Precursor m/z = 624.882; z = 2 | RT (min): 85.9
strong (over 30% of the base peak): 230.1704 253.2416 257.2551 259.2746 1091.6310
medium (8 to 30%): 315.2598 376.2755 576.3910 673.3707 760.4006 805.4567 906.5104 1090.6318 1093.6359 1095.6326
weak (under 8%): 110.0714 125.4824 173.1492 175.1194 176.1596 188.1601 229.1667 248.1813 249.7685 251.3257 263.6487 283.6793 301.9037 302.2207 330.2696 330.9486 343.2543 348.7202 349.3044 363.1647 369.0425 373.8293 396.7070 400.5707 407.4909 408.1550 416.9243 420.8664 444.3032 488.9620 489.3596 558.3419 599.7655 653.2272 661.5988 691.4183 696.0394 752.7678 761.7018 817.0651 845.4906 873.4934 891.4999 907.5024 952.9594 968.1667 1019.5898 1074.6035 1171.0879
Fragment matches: 376.2755 y1 +K(+229.16), 489.3596 y2 +I, 576.3910 y3 +S, 691.4183 y4 +D, 805.4567 y5 +N, 906.5104 y6 +T, 343.2543 b1 +(+229.16)-L, 444.3032 b2 +T, 558.3419 b3 +N, 673.3707 b4 +D, 760.4006 b5 +S, 873.4934 b6 +I, 315.2598 a1, 845.4906 a6, 230.1704 cleaved tag
Suggested sequence: (+229.16)-LTNDSIK(+229.16) (confidence 0.99)
Mods: a TMT 6/10/11-plex tag on the N-terminus and a TMT 6/10/11-plex tag on K7 | Calculated mass: 1247.7491 Da | Explained intensity: 29% | Observed mass: 1247.749 Da

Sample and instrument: The sample analysed here came from Mytilus galloprovincialis. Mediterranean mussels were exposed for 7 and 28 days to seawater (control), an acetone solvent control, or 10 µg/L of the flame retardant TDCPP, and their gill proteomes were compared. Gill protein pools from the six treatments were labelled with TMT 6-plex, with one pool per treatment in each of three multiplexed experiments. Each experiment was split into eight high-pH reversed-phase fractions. The sample: run type: fraction series; material: gills; mixed conditions: control, solvent control (acetone) and TDCPP 10 µg/L at 7 and 28 days; extract: high pH reversed-phase peptide fraction; fraction: fraction 5. The proteins were cleaved with trypsin. Instrument = LTQ Orbitrap Elite.